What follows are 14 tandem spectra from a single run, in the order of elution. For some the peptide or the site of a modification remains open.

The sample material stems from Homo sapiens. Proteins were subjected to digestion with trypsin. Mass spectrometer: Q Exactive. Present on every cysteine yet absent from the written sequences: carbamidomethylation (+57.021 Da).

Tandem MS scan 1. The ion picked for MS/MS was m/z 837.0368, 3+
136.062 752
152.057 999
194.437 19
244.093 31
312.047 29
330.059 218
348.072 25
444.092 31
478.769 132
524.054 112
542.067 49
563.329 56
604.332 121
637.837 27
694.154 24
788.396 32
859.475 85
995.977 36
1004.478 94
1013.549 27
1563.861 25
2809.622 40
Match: SSSAASS[Phospho]DDEREPPGPPGAAPPPPR [0.45]; alternatively SSSAAS[Phospho]SDDEREPPGPPGAAPPPPR [0.40]
These differ only in where the modification sits.
Protein's organism: Homo sapiens
Precursor neutral mass: 2508.089 Da
Peaks accounted for, assuming the first:
- 244.093: b3-H2O
- 478.769: y10(2+)
- 563.329: y5
- 604.332: y13(2+)
- 859.475: y9
- 1004.478: y20-H3PO4(2+)
- 1013.549: y11

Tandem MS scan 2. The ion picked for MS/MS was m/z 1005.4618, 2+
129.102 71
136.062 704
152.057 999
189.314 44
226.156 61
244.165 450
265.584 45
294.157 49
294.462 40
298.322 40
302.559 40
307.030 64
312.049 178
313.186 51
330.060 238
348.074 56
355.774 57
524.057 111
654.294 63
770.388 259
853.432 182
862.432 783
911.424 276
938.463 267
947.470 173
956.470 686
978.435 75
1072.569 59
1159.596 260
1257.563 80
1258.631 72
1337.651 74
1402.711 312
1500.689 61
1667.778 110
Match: STPSHGSVSSLNSTGSLS[Phospho]PK [0.80]
Precursor neutral mass: 2008.909 Da
Peaks accounted for:
- 129.102: y1-H2O
- 226.156: y2-H2O
- 244.165: y2
- 313.186: y3-H3PO4
- 654.294: b7
- 770.388: y16-H3PO4(2+)
- 862.432: y18-H3PO4(2+)
- 911.424: y18(2+)
- 956.470: p-H3PO4(2+)
- 1072.569: y11-H3PO4
- 1159.596: y12-H3PO4
- 1257.563: y12
- 1402.711: y15-H3PO4
- 1500.689: y15

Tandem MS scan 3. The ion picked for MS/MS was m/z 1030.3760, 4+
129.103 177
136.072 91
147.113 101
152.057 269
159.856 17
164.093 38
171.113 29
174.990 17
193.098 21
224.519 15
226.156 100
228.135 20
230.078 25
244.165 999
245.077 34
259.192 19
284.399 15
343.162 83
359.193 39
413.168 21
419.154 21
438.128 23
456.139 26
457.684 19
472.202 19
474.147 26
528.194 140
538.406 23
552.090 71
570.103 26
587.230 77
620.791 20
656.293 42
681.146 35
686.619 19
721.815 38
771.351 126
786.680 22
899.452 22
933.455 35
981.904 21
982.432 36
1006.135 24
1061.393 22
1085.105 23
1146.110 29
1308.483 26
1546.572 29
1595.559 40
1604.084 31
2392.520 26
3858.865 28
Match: LGGDEDGYEEEEDENSRQS[Phospho]EDDDSET[Phospho]EKPEADDPK [0.25]; alternatively LGGDEDGYEEEEDENS[Phospho]RQSEDDDSET[Phospho]EKPEADDPK [0.20]; alternatively LGGDEDGY[Phospho]EEEEDENSRQSEDDDSET[Phospho]EKPEADDPK [0.15]; alternatively LGGDEDGYEEEEDENSRQS[Phospho]EDDDS[Phospho]ETEKPEADDPK [0.10]
These differ only in where the modification sits.
Precursor neutral mass: 4117.475 Da
Peaks accounted for, assuming the first:
- 129.103: y1-H2O
- 147.113: y1
- 171.113: b2
- 226.156: y2-H2O
- 228.135: b3
- 230.078: internal GGD
- 244.165: y2
- 245.077: internal DE
- 343.162: b4
- 359.193: y3
- 413.168: internal PEAD
- 472.202: b5
- 528.194: internal PEADD
- 587.230: b6
- 620.791: y11-H3PO4(2+)
- 656.293: y6-H2O
- 721.815: y13-H3PO4(2+)
- 771.351: y7
- 899.452: y8

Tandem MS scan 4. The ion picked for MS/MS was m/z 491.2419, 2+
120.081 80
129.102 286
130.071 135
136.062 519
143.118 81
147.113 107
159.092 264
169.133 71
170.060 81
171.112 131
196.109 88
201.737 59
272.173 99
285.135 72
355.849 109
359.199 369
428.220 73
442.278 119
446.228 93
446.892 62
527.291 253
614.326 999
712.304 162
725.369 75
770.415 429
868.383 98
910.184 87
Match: LGVSVS[Phospho]PSR [0.95]
Mods: phosphorylation on S6
Elemental formula: C38H69N12O16P
Monoisotopic mass: 980.4692 Da
Share of listed intensity explained: 52%
Bond coverage: 4 of 8
Protein's organism: Homo sapiens
Precursor neutral mass: 980.469 Da
Order not fixed by the main ion series: S4-S6, P7-R9
Peaks accounted for:
- 143.118: a2
- 171.112: b2
- 359.199: y3
- 428.220: y4-H3PO4
- 527.291: y5-H3PO4
- 614.326: y6-H3PO4
- 712.304: y6
- 770.415: y8-H3PO4
- 868.383: y8

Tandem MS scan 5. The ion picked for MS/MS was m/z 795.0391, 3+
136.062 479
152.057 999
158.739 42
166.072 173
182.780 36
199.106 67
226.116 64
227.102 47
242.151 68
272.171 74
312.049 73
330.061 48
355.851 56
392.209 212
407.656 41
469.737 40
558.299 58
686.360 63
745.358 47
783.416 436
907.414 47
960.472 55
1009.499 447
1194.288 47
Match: LQQGAGLES[Phospho]PQGQPEPGAASPQR [0.60]
Precursor neutral mass: 2382.095 Da
Peaks accounted for:
- 242.151: b2
- 392.209: y8(2+)
- 558.299: y5
- 686.360: y7
- 783.416: y8
- 1009.499: y10

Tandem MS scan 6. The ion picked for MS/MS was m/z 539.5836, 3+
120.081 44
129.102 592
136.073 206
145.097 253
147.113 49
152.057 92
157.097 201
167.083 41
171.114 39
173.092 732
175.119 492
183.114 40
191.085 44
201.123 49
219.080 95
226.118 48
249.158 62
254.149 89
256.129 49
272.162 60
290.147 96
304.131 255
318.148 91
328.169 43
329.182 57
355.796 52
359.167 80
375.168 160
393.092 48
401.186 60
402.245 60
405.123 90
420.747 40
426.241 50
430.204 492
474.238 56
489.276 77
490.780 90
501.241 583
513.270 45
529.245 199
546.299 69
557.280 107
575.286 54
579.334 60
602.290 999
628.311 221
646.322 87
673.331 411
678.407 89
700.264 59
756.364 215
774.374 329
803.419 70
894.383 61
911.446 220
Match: GVM[Oxidation]AVTAVTATAAS[Phospho]DR [0.99]
Mods: oxidation on M3 and phosphorylation on S14
Elemental formula: C62H110N19O27PS
Monoisotopic mass: 1615.7277 Da
Share of listed intensity explained: 75%
Bond coverage: 9 of 15
Protein's organism: Homo sapiens
Precursor neutral mass: 1615.729 Da
Order not fixed by the main ion series: G1-V2, V8-A10, T11-S14
Peaks accounted for:
- 129.102: a2
- 145.097: internal TA-CO
- 157.097: b2
- 171.114: internal AV
- 173.092: internal TA
- 175.119: y1
- 183.114: internal VT-H2O
- 191.085: internal M[Oxidation]A-CO
- 201.123: internal VT
- 219.080: internal M[Oxidation]A
- 254.149: internal AVT-H2O
- 272.162: internal AVT
- 290.147: y2
- 304.131: b3
- 318.148: internal VM[Oxidation]A
- 359.167: y3-H3PO4
- 375.168: b4
- 430.204: y4-H3PO4
- 474.238: b5
- 501.241: y5-H3PO4
- 557.280: b6-H2O
- 575.286: b6
- 602.290: y6-H3PO4
- 628.311: b7-H2O
- 646.322: b7
- 673.331: y7-H3PO4
- 700.264: y6
- 774.374: y8-H3PO4

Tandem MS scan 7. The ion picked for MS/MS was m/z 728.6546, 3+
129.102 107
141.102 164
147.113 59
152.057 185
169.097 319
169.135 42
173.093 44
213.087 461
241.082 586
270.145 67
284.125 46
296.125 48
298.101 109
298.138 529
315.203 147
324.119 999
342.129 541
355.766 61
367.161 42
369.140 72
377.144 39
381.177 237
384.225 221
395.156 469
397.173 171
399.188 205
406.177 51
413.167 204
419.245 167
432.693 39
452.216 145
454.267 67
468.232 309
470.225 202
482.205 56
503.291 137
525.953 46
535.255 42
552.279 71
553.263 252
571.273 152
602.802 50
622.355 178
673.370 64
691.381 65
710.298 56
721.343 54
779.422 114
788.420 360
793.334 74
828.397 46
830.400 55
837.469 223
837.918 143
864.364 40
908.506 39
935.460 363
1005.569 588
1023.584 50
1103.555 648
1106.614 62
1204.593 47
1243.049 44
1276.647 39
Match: [Acetyl]-S[Phospho]ETAPAETATPAPVEKS[Phospho]PAK [0.80]; alternatively [Acetyl]-SET[Phospho]APAETATPAPVEKS[Phospho]PAK [0.20]
These differ only in where the modification sits.
Protein's organism: Homo sapiens
Precursor neutral mass: 2182.942 Da
Peaks accounted for, assuming the first:
- 129.102: y1-H2O
- 141.102: internal AP-CO
- 147.113: y1
- 169.097: internal AP
- 173.093: internal TA
- 241.082: b2-H3PO4
- 270.145: internal TAP
- 298.138: internal PAE
- 315.203: y3
- 342.129: b3-H3PO4
- 384.225: y4-H3PO4
- 399.188: internal ETAP
- 413.167: b4-H3PO4
- 419.245: y8-H3PO4(2+)
- 454.267: internal PVEK
- 468.232: y8(2+)
- 470.225: internal PAETA
- 482.205: y4
- 503.291: y10-H3PO4(2+)
- 552.279: y10(2+)
- 571.273: internal PAETAT
- 602.802: y11(2+)
- 622.355: internal PAPVEK
- 710.298: b7-H3PO4
- 788.420: y16-H3PO4(2+)
- 935.460: y8
- 1005.569: y10-H3PO4
- 1103.555: y10
- 1106.614: y11-H3PO4
- 1204.593: y11

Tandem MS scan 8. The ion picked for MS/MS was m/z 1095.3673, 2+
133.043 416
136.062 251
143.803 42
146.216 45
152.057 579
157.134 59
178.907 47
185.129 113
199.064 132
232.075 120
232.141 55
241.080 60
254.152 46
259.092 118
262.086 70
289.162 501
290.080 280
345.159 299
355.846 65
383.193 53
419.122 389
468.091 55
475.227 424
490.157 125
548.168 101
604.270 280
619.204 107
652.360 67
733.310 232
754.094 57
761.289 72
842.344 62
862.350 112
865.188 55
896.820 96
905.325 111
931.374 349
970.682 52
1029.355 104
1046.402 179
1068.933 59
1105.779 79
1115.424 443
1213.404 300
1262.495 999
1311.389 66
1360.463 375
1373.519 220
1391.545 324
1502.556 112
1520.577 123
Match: IACEEEFS[Phospho]DS[Phospho]EEEGEGGR [0.99]
Mods: phosphorylation on S8 and phosphorylation on S10
Elemental formula: C80H122N22O44P2S
Monoisotopic mass: 2188.7181 Da
Share of listed intensity explained: 47%
Bond coverage: 10 of 17
Protein's organism: Homo sapiens
Precursor neutral mass: 2188.720 Da
Order not fixed by the main ion series: I1-A2, E4-F7, S8-D9, G14-E15, G17-R18
Peaks accounted for:
- 133.043: immonium C(cam)
- 157.134: a2
- 185.129: b2
- 232.141: y2
- 289.162: y3
- 345.159: b3
- 419.122: internal CEE
- 475.227: y5
- 490.157: internal ACEE
- 548.168: internal CEEE
- 604.270: y6
- 733.310: y7
- 862.350: y8
- 931.374: y9-H3PO4
- 1029.355: y9
- 1046.402: y10-H3PO4
- 1213.404: y11-H3PO4
- 1311.389: y11
- 1360.463: y12-H3PO4

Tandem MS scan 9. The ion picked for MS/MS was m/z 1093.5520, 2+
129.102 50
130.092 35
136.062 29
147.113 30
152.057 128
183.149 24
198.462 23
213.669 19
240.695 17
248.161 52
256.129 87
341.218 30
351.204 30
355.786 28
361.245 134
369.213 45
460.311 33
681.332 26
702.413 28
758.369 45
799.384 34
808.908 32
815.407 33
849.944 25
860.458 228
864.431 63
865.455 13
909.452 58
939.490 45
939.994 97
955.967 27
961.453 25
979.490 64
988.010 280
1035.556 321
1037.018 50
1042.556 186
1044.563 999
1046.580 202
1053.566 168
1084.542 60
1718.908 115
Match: IPGTPGAGGRLS[Phospho]PENNQVLTK [0.90]
Mods: phosphorylation on S12
Elemental formula: C90H153N28O33P
Monoisotopic mass: 2185.0892 Da
Share of listed intensity explained: 71%
Bond coverage: 8 of 20
Protein's organism: Homo sapiens
Precursor neutral mass: 2185.089 Da
Order not fixed by the main ion series: P2-T4, P5-S12, P13-N15, N16-Q17
Peaks accounted for:
- 129.102: y1-H2O
- 147.113: y1
- 183.149: a2
- 248.161: y2
- 256.129: internal PGT
- 341.218: a4
- 351.204: b4-H2O
- 361.245: y3
- 369.213: b4
- 460.311: y4
- 702.413: y6
- 860.458: y17-H3PO4(2+)
- 909.452: y17(2+)
- 939.490: y19-H3PO4(2+)
- 939.994: y19-H3PO4(2+) iso1
- 961.453: b19-NH3(2+)
- 979.490: y19-H2O(2+)
- 988.010: y20-H3PO4(2+)
- 1037.018: y20(2+)
- 1042.556: y9
- 1044.563: p-H3PO4(2+)
- 1046.580: b12-H3PO4
- 1084.542: p-H2O(2+)

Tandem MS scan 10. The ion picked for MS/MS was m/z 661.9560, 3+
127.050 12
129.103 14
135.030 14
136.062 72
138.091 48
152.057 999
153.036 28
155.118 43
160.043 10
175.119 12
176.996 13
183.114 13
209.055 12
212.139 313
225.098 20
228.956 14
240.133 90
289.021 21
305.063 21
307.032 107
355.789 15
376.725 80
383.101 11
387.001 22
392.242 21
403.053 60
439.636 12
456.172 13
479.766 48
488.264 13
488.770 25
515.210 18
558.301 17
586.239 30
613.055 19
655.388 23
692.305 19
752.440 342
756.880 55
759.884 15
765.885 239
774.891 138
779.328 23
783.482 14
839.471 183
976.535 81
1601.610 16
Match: GS[Phospho]ISS[Phospho]TSEVHSPPNVGLR [0.35]; alternatively GS[Phospho]IS[Phospho]STSEVHSPPNVGLR [0.20]; alternatively GS[Phospho]ISSTS[Phospho]EVHSPPNVGLR [0.15]; alternatively GS[Phospho]ISST[Phospho]SEVHSPPNVGLR [0.15]
These differ only in where the modification sits.
Protein's organism: Homo sapiens
Precursor neutral mass: 1982.846 Da
Peaks accounted for, assuming the first:
- 127.050: b2-H3PO4
- 175.119: y1
- 240.133: b3-H3PO4
- 376.725: y7(2+)
- 479.766: y9-H2O(2+)
- 488.770: y9(2+)
- 655.388: y6
- 752.440: y7
- 774.891: y15-H3PO4(2+)
- 839.471: y8
- 976.535: y9

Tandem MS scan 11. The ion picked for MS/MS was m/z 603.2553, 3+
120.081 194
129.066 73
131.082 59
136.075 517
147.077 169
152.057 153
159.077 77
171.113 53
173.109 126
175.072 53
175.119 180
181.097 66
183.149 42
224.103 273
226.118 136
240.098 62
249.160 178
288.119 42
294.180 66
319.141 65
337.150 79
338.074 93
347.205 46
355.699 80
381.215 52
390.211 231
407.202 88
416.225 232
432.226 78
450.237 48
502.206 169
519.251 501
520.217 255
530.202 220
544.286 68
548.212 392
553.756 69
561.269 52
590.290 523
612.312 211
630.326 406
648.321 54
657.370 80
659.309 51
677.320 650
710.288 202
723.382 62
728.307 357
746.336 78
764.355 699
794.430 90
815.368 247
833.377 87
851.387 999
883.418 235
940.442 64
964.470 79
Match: S[Phospho]ST[Phospho]PLPTISSSAENTR [0.45]; alternatively SS[Phospho]T[Phospho]PLPTISSSAENTR [0.30]; alternatively S[Phospho]S[Phospho]TPLPTISSSAENTR [0.20]
These differ only in where the modification sits.
Protein's organism: Homo sapiens
Precursor neutral mass: 1806.744 Da
Peaks accounted for, assuming the first:
- 131.082: internal SA-CO
- 147.077: internal SS-CO
- 159.077: internal SA
- 175.072: internal SS
- 175.119: y1
- 288.119: internal SAE
- 338.074: b3-H3PO4
- 390.211: y3
- 519.251: y4
- 548.212: b5-H3PO4
- 590.290: y5
- 659.309: y6-H2O
- 677.320: y6
- 746.336: y7-H2O
- 764.355: y7
- 833.377: y8-H2O
- 851.387: y8
- 964.470: y9

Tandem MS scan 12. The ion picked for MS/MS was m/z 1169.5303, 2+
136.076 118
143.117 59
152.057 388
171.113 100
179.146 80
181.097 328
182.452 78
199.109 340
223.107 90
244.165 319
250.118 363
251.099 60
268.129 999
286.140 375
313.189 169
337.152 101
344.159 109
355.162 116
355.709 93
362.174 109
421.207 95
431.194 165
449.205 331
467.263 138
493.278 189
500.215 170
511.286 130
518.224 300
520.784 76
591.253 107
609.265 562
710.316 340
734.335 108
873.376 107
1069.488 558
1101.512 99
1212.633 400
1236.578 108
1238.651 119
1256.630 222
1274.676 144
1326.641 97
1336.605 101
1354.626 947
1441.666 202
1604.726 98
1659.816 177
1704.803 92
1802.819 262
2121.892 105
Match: YSPTSPTYSPTSPVYTPTS[Phospho]PK [0.98]
Mods: phosphorylation on S19
Elemental formula: C103H153N22O38P
Monoisotopic mass: 2337.0454 Da
Share of listed intensity explained: 71%
Bond coverage: 11 of 20
Protein's organism: Homo sapiens
Precursor neutral mass: 2337.046 Da
Order not fixed by the main ion series: Y1-S2, P3-T4, P6-T7, P10-S12, P13-V14, P17-S19, P20-K21
Peaks accounted for:
- 136.076: immonium Y
- 171.113: internal PT-CO
- 181.097: internal PT-H2O
- 199.109: internal PT
- 223.107: a2
- 244.165: y2
- 251.099: b2
- 268.129: internal SPT-H2O
- 286.140: internal SPT
- 313.189: y3-H3PO4
- 344.159: internal PTY-H2O
- 362.174: internal PTY
- 421.207: a4
- 431.194: b4-H2O
- 449.205: b4
- 511.286: y5-H3PO4
- 518.224: b5-H2O
- 591.253: y5-H2O
- 609.265: y5
- 710.316: y6
- 734.335: b7
- 873.376: y7
- 1069.488: y9
- 1256.630: y12-H3PO4
- 1336.605: y12-H2O
- 1354.626: y12
- 1441.666: y13
- 1604.726: y14
- 1802.819: y16

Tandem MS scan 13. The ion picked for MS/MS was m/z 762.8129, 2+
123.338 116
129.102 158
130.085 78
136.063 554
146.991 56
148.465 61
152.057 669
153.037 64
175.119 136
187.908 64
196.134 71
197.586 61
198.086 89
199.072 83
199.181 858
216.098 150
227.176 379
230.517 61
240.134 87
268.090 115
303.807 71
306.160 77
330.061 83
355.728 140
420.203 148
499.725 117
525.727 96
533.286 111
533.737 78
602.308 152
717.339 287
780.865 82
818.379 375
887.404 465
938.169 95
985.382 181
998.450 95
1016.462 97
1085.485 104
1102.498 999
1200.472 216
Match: ILSQS[Phospho]TDS[Phospho]LNMR [0.85]; alternatively ILS[Phospho]QSTDS[Phospho]LNMR [0.10]
These differ only in where the modification sits.
Mods: phosphorylation on S5 and phosphorylation on S8
Elemental formula: C55H99N17O27P2S
Monoisotopic mass: 1523.6092 Da
Share of listed intensity explained: 37%
Bond coverage: 5 of 11
Protein's organism: Homo sapiens
Precursor neutral mass: 1523.611 Da
Order not fixed by the main ion series: S3-S8
Peaks accounted for, assuming the first:
- 175.119: y1
- 199.181: a2
- 227.176: b2
- 306.160: y2
- 420.203: y3
- 533.286: y4
- 602.308: y5-H3PO4
- 717.339: y6-H3PO4
- 818.379: y7-H3PO4
- 985.382: y8-H3PO4
- 1200.472: y10-H3PO4

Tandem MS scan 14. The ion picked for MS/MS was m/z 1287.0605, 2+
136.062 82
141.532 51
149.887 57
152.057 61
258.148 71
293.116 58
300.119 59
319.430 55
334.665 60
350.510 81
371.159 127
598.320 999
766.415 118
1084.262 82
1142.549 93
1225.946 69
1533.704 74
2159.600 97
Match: YETPSDAIEVIS[Phospho]PASS[Phospho]PAPPQEK [0.20]; alternatively YET[Phospho]PSDAIEVISPASS[Phospho]PAPPQEK [0.15]; alternatively YET[Phospho]PSDAIEVIS[Phospho]PASSPAPPQEK [0.05]
These differ only in where the modification sits.
Precursor neutral mass: 2572.106 Da
Peaks accounted for, assuming the first:
- 258.148: y2-H2O
- 293.116: b2
- 300.119: internal PSD
- 371.159: internal PSDA
- 598.320: y5
- 766.415: y7